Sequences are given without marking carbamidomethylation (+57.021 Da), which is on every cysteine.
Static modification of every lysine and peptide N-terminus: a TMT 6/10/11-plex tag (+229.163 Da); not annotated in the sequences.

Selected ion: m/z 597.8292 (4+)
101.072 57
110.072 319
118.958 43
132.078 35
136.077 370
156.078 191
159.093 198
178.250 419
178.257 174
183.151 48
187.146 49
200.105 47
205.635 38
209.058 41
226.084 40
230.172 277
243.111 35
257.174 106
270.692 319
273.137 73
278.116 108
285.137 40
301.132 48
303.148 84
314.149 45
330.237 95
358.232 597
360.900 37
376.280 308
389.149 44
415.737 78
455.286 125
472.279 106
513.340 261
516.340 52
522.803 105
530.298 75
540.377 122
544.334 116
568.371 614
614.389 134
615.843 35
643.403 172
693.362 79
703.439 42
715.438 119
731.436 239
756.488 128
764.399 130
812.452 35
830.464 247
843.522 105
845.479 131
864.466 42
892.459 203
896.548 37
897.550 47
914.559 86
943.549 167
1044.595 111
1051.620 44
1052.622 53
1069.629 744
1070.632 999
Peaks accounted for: 376.280 -> y1 +K, 513.340 -> y2 +H, 257.174 -> y2^2+, 614.389 -> y3 +T, 715.438 -> y4 +T, 830.464 -> y5 +D, 415.737 -> y5^2+, 943.549 -> y6 +I, 472.279 -> y6^2+, 1044.595 -> y7 +T, 522.803 -> y7^2+, 615.843 -> y8^2+ +W, 358.232 -> b1 +Q, 455.286 -> b2 +P, 568.371 -> b3 +I, 731.436 -> b4 +Y, 845.479 -> b5 +N, 812.452 -> y5-18, 330.237 -> a1, 540.377 -> a3, 703.439 -> a4, 200.105 -> int QA, 243.111 -> int NQ, 273.137 -> int NW-28, 278.116 -> int YN, 301.132 -> int NW, 314.149 -> int NQA, 101.072 -> imm Q, 110.072 -> imm H, 136.077 -> imm Y, 159.093 -> imm W, 230.172 -> tag ion
Possible identities:
1) QPIYNQANWTIDTTHK (confidence 0.99)
Modifications: only the fixed ones; Calculated monoisotopic mass: 2387.2639 Da; Backbone bonds with an ion: 13 of 15; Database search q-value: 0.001; Protein match: Shikimate kinase (aroK, B8FQ91); Protein's organism: Desulfitobacterium hafniense; Order not shown by the fragments: Q6-N8

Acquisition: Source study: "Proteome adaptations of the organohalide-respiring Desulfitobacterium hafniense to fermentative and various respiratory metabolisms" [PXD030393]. The sample was sourced from Desulfitobacterium hafniense DCB-2. Sample details: strain: DCB-2; material: cells; extract: OFF-Gel peptide fraction; fraction: 10. Digestion protease: trypsin. Acquisition details: instrument Orbitrap Fusion Lumos, fragmentation HCD.